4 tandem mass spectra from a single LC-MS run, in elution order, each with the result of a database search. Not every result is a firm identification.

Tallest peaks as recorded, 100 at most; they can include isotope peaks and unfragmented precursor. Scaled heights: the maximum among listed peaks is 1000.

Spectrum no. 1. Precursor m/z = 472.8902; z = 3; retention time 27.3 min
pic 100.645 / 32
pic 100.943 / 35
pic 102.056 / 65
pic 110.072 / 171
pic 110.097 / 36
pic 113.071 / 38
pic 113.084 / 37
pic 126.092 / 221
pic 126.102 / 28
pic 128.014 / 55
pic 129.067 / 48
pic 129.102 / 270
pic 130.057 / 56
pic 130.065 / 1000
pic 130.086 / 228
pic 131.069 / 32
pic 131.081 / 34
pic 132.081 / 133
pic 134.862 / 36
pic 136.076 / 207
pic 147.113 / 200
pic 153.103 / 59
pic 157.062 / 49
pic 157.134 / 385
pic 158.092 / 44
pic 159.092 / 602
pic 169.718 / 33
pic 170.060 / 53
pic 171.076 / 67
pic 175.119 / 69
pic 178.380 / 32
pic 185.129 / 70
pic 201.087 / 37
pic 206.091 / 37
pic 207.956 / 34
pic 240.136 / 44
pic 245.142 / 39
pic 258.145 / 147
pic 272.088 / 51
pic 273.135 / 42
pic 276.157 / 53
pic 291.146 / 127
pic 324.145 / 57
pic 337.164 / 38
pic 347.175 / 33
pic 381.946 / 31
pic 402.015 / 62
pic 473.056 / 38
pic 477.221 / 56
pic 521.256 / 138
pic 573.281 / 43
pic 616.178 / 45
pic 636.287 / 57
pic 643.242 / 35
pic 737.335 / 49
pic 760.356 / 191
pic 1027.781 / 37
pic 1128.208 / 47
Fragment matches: y1 +K 147.113; y2 +E 276.157; y5 +SSA 521.256; y6 +D 636.287; y7 +T 737.335; y1-H2O 129.102; y1-NH3 130.086; y2-H2O 258.145; b2-NH3 291.146; immonium E 102.056; immonium H 110.072; immonium W 159.092
Best match: [+42.0106]-KHWWTDSSAEK
Reliability: very high
Calculated mass: 1415.6470 Da
Protein match: Collagen alpha-1(III) chain (COL3A1, P02461)
Location: 1313-1323
Precursor neutral mass: 1415.649 Da

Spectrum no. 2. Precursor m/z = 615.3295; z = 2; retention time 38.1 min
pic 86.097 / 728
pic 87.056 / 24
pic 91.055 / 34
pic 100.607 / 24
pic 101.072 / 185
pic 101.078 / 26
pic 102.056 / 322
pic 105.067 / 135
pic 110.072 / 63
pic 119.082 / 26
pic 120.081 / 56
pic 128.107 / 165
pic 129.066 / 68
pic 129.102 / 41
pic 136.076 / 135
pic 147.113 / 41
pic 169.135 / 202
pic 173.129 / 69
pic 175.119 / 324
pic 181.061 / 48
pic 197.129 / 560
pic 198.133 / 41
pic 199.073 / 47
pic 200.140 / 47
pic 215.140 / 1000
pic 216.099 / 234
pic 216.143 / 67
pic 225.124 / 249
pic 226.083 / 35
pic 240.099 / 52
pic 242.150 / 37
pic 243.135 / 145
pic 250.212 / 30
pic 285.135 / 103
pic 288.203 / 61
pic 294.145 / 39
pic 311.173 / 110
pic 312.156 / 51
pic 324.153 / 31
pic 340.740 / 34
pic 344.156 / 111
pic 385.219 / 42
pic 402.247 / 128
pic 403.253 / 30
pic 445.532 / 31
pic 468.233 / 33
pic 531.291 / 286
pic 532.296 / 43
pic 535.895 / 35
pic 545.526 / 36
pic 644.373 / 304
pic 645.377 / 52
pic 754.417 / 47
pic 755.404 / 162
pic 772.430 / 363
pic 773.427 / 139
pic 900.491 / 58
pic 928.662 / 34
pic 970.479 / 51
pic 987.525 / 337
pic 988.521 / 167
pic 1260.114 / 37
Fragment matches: y1 +R 175.119; y2 +I 288.203; y3 +N 402.247; y4 +E 531.291; y5 +I 644.373; y6 +Q 772.430; y7 +Q 900.491; y8 +S 987.525; b2 +[+42.0106]-SL 243.135; y3-NH3 385.219; y6-H2O 754.417; y6-NH3 755.404; b2-H2O 225.124; b3-H2O 312.156; a1 102.056; a2 215.140; internal SQ 216.099; internal QI 242.150; internal SQQ 344.156; immonium L/I 86.097; immonium N 87.056; immonium Q 101.072; a2 iso1 216.143; y3 iso1 403.253; y4 iso1 532.296; y5 iso1 645.377; y6 iso1 773.427; y8 iso1 988.521
Best match: [+42.0106]-SLSQQIENIR
Reliability: very high
Calculated mass: 1228.6412 Da
Protein match: Collagen alpha-1(I) chain (COL1A1, P02452)
Location: 1237-1246
Precursor neutral mass: 1228.644 Da

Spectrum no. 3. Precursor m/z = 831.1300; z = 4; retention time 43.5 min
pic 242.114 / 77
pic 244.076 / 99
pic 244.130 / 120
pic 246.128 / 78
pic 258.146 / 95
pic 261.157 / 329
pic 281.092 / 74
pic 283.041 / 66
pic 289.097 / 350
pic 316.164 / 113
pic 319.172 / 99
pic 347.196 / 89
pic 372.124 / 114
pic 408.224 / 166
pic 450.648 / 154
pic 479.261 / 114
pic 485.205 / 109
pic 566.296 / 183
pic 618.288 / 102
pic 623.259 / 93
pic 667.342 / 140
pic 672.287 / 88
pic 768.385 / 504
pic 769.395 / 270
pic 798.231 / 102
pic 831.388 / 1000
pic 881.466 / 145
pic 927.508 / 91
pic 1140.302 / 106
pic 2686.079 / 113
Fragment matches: y2 +NK 261.157; y3 +F 408.224; y4 +A 479.261; y5 +S 566.296; y6 +T 667.342; y7 +T 768.385; y8 +I 881.466; b3 +AGC[+57.0215] 289.097; y2-NH3 244.130; internal PAF 316.164; y7 iso1 769.395
Best match: AGC[+57.0215]LEYSTPQGQDC[+57.0215]GHTYVPAFITTSAFNK isolated at M+1
Reliability: moderate
Alternative assignments: AGC[+57.0215]LEYSTPQGQ[+0.9840]DC[+57.0215]GHTYVPAFITTSAFNK, very low; AGC[+57.0215]LEYSTPQ[+0.9840]GQDC[+57.0215]GHTYVPAFITTSAFNK, very low
Protein match: Somatomedin-B and thrombospondin type-1 domain-containing protein (SBSPON, Q8IVN8)
Location: 119-148
Precursor neutral mass: 3320.491 Da (M+1 peak)

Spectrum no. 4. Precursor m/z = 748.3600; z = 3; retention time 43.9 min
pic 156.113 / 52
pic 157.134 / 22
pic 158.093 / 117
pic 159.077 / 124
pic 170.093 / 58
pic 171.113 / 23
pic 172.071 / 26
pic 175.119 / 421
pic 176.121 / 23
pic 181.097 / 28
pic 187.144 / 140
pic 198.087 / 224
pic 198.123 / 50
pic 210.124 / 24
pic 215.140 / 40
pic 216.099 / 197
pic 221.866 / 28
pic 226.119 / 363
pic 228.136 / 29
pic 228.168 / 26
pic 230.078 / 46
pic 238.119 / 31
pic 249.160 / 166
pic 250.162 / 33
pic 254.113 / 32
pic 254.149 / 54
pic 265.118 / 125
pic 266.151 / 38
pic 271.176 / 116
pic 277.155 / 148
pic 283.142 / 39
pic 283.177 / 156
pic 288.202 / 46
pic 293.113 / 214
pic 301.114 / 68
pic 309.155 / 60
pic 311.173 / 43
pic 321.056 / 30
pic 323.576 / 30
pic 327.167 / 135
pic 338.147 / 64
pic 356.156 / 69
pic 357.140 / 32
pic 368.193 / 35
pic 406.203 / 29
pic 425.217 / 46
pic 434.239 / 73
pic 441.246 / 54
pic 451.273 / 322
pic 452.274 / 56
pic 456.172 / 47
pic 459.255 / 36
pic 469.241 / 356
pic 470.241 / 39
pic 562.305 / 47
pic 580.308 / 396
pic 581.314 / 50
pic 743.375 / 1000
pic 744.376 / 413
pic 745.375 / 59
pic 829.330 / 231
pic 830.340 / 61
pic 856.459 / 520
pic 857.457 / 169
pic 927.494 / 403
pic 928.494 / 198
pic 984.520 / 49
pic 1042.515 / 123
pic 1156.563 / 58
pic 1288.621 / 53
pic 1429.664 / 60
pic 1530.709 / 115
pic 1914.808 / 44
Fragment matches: y1 +R 175.119; y2 +L 288.202; y3 +Y 451.273; y4 +E 580.308; y5 +Y 743.375; y6 +L 856.459; y7 +A 927.494; y8 +D 1042.515; y9 +N 1156.563; y12 +GSE 1429.664; y13 +T 1530.709; b3 +GGT 216.099; y1-NH3 158.093; y2-NH3 271.176; y3-NH3 434.239; y4-H2O 562.305; b3-H2O 198.087; b4-H2O 311.173; b5-H2O 368.193; b6-H2O 469.241; internal GT 159.077; internal LG 171.113; internal TL-CO 187.144; internal PQ-CO 198.123; internal TL 215.140; internal PQ 226.119; internal ND 230.078; internal LY-CO 249.160; internal YE-CO 265.118; internal LY 277.155; internal YE 293.113; internal NDA 301.114; internal TPQ-H2O 309.155; internal TPQ 327.167; y1 iso1 176.121; internal LY-CO iso1 250.162; y3 iso1 452.274; b6-H2O iso1 470.241; y4 iso1 581.314; y5 iso1 744.376; y5 iso2 745.375; y6 iso1 857.457; y7 iso1 928.494
Best match: GGTLGTPQTGSENDALYEYLR isolated at M+1
Reliability: high
Calculated mass: 2241.0550 Da
Protein match: Tetranectin (CLEC3B, P05452)
Location: 102-122
Precursor neutral mass: 2242.058 Da (M+1 peak)

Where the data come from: The sample was sourced from Homo sapiens. The study profiles the proteome of extracellular vesicles (exosomes) released by four Merkel cell carcinoma cell lines, to find vesicle proteins shared across lines and linked to motility, metastasis and tumour progression. Vesicles from each cell line were analysed in a single initial run and in two further triplicate series. The proteins had been digested by trypsin. The fragmentation method was HCD.